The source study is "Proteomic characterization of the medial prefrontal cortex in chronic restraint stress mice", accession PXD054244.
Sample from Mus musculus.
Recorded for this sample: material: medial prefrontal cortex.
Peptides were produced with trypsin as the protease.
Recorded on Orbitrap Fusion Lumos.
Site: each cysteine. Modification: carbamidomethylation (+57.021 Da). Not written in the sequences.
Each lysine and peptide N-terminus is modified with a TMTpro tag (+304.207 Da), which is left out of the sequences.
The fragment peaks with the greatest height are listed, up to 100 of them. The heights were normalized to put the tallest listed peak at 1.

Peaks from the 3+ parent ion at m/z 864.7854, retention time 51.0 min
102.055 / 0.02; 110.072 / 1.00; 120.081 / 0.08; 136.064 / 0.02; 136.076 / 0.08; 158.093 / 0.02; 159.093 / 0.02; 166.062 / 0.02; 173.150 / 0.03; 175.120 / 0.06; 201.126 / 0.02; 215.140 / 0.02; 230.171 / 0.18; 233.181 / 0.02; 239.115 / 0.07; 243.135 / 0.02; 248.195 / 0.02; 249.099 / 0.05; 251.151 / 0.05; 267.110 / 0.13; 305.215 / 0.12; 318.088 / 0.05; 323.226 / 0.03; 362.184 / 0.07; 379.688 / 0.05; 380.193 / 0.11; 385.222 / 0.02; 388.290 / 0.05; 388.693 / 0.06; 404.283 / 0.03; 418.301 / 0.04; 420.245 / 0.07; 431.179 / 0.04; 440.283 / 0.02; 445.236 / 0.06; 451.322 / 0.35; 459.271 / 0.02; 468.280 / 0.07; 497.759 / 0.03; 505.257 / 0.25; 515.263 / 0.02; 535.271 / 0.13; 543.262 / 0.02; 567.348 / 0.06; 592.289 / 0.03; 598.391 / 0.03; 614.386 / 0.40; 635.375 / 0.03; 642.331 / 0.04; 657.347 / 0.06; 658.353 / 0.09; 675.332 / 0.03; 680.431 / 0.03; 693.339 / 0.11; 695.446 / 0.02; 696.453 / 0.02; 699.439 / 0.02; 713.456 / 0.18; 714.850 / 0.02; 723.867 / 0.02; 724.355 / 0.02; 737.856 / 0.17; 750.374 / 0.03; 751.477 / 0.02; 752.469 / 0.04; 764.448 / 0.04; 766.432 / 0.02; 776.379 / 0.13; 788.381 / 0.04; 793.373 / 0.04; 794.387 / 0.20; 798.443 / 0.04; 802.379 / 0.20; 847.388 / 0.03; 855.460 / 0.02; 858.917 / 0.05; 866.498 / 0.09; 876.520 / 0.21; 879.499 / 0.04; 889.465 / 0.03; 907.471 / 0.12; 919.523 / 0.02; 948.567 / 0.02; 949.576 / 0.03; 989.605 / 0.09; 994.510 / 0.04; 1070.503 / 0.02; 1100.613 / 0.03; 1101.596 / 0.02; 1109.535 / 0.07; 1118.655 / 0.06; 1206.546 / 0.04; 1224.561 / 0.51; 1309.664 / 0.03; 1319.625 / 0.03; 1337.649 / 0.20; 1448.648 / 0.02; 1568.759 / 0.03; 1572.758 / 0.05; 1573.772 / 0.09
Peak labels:
451.322: y1
614.386: y2
713.456: y3
876.520: y4
989.605: y5
1118.655: y6
420.245: b1
535.271: b2
592.289: b3
693.339: b4
794.387: b5
907.471: b6
994.510: b7
1109.535: b8
1224.561: b9
1337.649: b10
737.856: b11++
802.379: b12++
858.917: b13++
675.332: b4-H2O
776.379: b5-H2O
889.465: b6-H2O
1206.546: b9-H2O
1319.625: b10-H2O
793.373: b12-H2O++
201.126: internal-LS
215.140: internal-TL
239.115: internal-HE-CO
243.135: internal-EL
249.099: internal-HE-H2O
251.151: internal-IH
267.110: internal-HE
362.184: internal-IHE-H2O
380.193: internal-IHE
431.179: internal-LSDD
543.262: internal-HELY
102.055: E immonium
110.072: H immonium
136.076: Y immonium
305.215: whole tag
Candidate sequences:
1. DDGTTLSDDIHELYVYK, 99%
Modifications: only the fixed ones; Chemical formula: C103[13C]14H180N22[15N]4O39; Mass error: +3.5 ppm; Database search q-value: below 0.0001; Residues the ladder does not order: none
Probable second peptide in the scan: STASLLATQESDVMVGPFK/3 at m/z 863.81, with y2 598.391, y3 695.446, y4 752.469, b5 764.448, b7 948.567